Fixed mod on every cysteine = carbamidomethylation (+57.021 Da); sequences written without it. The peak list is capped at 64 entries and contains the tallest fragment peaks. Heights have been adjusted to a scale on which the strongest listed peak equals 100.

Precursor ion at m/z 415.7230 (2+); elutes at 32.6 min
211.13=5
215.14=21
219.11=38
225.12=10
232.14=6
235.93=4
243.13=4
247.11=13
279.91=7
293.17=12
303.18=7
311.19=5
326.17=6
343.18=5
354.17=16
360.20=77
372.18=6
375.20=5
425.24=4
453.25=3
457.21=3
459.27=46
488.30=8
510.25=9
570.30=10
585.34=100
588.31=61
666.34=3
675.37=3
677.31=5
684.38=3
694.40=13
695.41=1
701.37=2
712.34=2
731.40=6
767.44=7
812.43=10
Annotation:
- y(2), 232.14
- y(3), 303.18
- y(4), 360.20
- y(5), 459.27
- y(6), 588.31
- b(2), 243.13
- b(3), 372.18
- y(4)-NH3, 343.18
- y(6)-H2O, 570.30
- b(2)-H2O, 225.12
- b(3)-H2O, 354.17
- b(5)-H2O, 510.25
- a(2), 215.14
Possible sequences:
- EIEVGAGR [99%]
Theoretical neutral mass: 829.4294 Da | Mass error: +2.5 ppm | Precursor neutral mass: 829.431 Da | Residues whose order the peaks leave open: E1-I2, G7-R8

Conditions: The biological material was derived from Xenopus laevis. Conditions of this sample: material: chromatin immunoprecipitate from sperm nuclei replicated in egg extract; extract: formaldehyde cross-linked chromatin immunoprecipitation, in-gel tryptic digest. Protein cleavage by trypsin. MS/MS acquired on TripleTOF 4600.